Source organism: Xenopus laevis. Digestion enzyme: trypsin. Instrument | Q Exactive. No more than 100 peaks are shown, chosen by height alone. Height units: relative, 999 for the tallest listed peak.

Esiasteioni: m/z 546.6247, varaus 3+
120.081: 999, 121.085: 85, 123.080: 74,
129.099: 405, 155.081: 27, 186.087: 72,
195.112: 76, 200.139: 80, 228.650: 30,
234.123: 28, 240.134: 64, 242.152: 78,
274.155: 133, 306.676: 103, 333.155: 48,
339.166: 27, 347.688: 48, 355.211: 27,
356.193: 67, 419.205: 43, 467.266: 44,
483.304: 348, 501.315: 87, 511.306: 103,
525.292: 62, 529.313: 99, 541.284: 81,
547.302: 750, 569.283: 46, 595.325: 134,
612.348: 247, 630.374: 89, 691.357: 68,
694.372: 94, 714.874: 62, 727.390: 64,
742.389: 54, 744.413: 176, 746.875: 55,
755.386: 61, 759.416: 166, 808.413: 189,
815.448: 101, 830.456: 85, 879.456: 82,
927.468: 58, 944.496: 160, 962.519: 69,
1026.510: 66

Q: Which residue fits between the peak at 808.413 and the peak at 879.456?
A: They sit 71.043 apart, and that matches alanine (A) (residue mass 71.037).

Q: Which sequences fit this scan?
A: KQNIQFANFPM(ox)RK
Conf.: confident, 99%

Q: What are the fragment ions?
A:
120.081,b2-H2O 2+
483.304,y4-CH4SO
612.348,b5
808.413,y6
744.413,y6-CH4SO
759.416,b6
944.496,b8
595.325,b5-NH3
274.155,y4 2+
306.676,b5 2+
815.448,y7-CH4SO
694.372,y5
630.374,y5-CH4SO
830.456,b7
879.456,y7
242.152,int(IQ)
186.087,int(AN)
962.519,y8-CH4SO
691.357,y11 2+
356.193,int(QNI)
1026.510,y8
240.134,b2-NH3
525.292,p-CH4SO 3+
755.386,y12 2+
927.468,b8-NH3
746.875,y12-NH3 2+
742.389,b6-NH3
333.155,int(FAN)
347.688,y5 2+
569.283,y9-NH3 2+
467.266,b4-NH3

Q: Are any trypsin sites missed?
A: missed=2; after K1 and R12.

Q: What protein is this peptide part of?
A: Vitellogenin-A2 (P18709), residues 695 to 707 (shared; other genes: 1).

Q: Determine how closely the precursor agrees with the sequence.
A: Theoretical m/z 546.6242; mass error +0.9 ppm.